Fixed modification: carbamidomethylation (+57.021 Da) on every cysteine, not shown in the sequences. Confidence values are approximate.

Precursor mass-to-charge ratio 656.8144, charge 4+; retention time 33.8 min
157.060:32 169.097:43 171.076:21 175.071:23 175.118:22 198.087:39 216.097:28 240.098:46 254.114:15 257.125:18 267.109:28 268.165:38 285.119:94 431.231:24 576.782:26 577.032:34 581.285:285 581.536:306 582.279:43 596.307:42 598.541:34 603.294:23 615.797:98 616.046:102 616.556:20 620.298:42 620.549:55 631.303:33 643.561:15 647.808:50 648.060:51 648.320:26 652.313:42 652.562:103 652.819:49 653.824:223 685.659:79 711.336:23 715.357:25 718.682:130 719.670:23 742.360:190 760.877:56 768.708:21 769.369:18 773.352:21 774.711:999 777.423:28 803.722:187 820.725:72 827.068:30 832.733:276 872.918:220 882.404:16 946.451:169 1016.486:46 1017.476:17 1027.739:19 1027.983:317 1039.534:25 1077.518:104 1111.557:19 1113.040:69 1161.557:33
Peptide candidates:
1. GASSPAVYFHSVDDREEFAAALER, 99%
PTMs: none
Elemental formula: C115H170N32O39
Monoisotopic mass: 2623.2303 Da
Error: -0.7 ppm
Explained intensity: 70%
Cleavages seen: 15 of 23
Protein match: Uncharacterized protein (FEAC_13990, A0A0D8FX99)
Residues whose order the peaks leave open: G1-A2, R15-E17, F18-E23
Fragment ions:
mz,ion
175.118,y1
777.423,y7
596.307,y10^2
653.824,y11^2
711.336,y12^2
760.877,y13^2
872.918,y15^2
582.279,y15^3
946.451,y16^2
631.303,y16^3
1027.983,y17^2
685.659,y17^3
1077.518,y18^2
718.682,y18^3
1113.040,y19^2
742.360,y19^3
1161.557,y20^2
774.711,y20^3
803.722,y21^3
832.733,y22^3
216.097,b3
1017.476,b10
198.087,b3-18
285.119,b4-18
652.313,precursor-18^4
652.562,precursor-17^4
157.060,int SS-18
169.097,int PA
175.071,int SS
268.165,int PAV
431.231,int PAVY
715.357,int PAVYFH
652.819,precursor-17^4 M+1

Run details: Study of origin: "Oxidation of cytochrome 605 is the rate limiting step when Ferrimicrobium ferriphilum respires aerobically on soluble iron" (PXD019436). Derived from Ferrimicrobium acidiphilum DSM 19497. Sample details: strain: DSM 19497; material: cells. Peptides were generated by digestion with trypsin. Mass spectrometer: Orbitrap Fusion. Fragmentation method: HCD.